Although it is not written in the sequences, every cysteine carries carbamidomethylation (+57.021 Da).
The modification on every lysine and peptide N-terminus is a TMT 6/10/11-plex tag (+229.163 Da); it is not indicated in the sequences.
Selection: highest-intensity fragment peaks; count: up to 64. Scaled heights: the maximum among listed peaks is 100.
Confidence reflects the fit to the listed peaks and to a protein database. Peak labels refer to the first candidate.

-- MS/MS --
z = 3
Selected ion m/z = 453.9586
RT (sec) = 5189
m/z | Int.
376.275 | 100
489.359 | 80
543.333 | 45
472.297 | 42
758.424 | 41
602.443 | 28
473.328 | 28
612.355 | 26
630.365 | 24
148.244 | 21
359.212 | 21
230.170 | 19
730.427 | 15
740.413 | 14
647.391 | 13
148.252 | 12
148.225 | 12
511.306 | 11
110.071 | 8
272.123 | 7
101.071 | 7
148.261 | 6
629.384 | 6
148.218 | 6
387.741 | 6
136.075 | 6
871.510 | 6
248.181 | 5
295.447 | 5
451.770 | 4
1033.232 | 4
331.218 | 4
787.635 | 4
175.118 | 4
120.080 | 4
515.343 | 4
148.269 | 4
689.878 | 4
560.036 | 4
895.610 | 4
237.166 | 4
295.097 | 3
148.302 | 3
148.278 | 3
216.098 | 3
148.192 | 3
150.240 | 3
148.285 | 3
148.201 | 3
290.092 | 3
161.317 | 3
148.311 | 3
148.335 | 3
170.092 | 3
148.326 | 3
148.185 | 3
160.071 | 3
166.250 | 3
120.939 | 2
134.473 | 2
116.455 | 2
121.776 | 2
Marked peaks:
376.275  y1+
489.359  y2+
543.333  b3+
472.297  b2+
758.424  b5+
602.443  y3+
612.355  b4-H2O+
630.365  b4+
359.212  b1+
230.170  tag ion
730.427  a5+
740.413  b5-H2O+
101.071  immonium Q
871.510  b6+
331.218  a1+
515.343  a3+
216.098  SQ internal
Proposed peptide: ELASQLIK (99%)
Mods: only the fixed ones
Molecular formula: C56[13C]8H112N12[15N]2O17
Precursor mass error: +0.1 ppm
Share of listed intensity explained: 66%
Bond coverage: 7 of 7
From protein: Inter-alpha-trypsin inhibitor heavy chain H1 (ITIH1, A0ABI8AD18)
Precursor neutral mass: 1358.854 Da

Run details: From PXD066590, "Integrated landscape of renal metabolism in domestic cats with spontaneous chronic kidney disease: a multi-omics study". The material is from Felis catus. Conditions of this sample: material: kidney medulla. Digestion protease: trypsin. Mass spectrometer: Orbitrap Fusion Lumos.